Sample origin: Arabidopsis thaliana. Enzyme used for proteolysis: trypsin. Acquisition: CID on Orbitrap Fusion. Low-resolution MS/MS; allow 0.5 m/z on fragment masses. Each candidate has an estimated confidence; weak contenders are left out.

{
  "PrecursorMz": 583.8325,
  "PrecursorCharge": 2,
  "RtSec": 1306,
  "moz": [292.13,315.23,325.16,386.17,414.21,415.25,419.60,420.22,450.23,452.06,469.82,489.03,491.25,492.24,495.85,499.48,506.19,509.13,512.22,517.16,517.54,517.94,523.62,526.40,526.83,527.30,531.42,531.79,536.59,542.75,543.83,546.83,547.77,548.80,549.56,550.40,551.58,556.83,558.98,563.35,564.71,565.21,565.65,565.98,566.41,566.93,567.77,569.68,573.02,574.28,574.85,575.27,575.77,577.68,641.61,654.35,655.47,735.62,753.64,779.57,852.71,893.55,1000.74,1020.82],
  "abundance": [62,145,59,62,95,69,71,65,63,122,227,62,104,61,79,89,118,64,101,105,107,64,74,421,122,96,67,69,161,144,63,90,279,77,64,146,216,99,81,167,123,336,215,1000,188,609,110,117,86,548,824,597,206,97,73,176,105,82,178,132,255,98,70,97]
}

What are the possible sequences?
1. DAQVVHELKK	0.99

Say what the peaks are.
y4 at 517.54, y6 at 753.64, y7 at 852.71, y8 2+ at 491.25, y9 2+ at 526.40, b3 at 315.23, b4 at 414.21, b7 at 779.57, b9 at 1020.82, y4-H2O at 499.48, y6-H2O at 735.62, p-H2O 2+ at 574.85

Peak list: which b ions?
b3, b4, b7 and b9.